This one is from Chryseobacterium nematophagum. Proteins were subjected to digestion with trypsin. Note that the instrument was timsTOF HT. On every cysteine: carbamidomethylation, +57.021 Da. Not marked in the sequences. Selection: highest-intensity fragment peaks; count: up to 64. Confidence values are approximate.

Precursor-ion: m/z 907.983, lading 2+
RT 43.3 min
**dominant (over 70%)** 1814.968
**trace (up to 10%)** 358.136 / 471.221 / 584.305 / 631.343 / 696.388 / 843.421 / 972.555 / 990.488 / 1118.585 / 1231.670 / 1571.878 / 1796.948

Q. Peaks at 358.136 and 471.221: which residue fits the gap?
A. That is a gap of 113.085, so it matches leucine or isoleucine (L/I) (residue mass 113.084).

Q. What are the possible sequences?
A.
* NENLIIKFPDAEGNIK [0.99]

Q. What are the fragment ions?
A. y6 = 631.343; y8 = 843.421; y9 = 990.488; y10 = 1118.585; y11 = 1231.670; y14 = 1571.878; b3 = 358.136; b4 = 471.221; b5 = 584.305; b8 = 972.555; parent = 1814.968

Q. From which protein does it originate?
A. T9SS C-terminal target domain-containing protein (D1631_16415, A0A3M7TIM7), residues 71 to 86 (not unique: other genes encoding it, 1).